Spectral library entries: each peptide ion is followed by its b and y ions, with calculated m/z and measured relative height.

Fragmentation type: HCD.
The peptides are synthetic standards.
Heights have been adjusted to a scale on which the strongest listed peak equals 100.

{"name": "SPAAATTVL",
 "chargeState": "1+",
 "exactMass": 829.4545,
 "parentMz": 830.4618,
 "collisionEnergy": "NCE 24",
 "peak_mz": [256.129,327.166,398.203,433.266,499.251,504.303,575.340,600.299,699.367],
 "i": [5,14,44,3,40,5,5,41,100],
 "assignment": ["b3","b4","b5","y4","b6","y5","y6","b7","b8"]}

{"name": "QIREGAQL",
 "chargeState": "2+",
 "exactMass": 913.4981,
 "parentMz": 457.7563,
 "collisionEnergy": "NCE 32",
 "peak_mz": [132.102,242.150,260.160,292.661,392.209,398.251,527.294,584.315,655.352,673.363,783.411,786.447],
 "i": [48,26,4,2,11,5,4,14,100,31,42,6],
 "assignment": ["y1","b2","y2","b5++","b7++","b3","b4","b5","b6","y6","b7","y7"]}

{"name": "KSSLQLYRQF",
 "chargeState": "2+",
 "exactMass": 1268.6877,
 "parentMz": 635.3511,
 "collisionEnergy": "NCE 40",
 "peak_mz": [166.086,216.134,294.145,450.246,484.272,488.782,552.812,613.309,657.393,726.393,820.456,854.452,967.536,1054.568,1141.600],
 "i": [17,19,15,21,4,4,2,49,4,62,11,70,34,60,100],
 "assignment": ["y1","b2","y2","y3","y7++","b8++","b9++","y4","b6","y5","b7","y6","y7","y8","y9"]}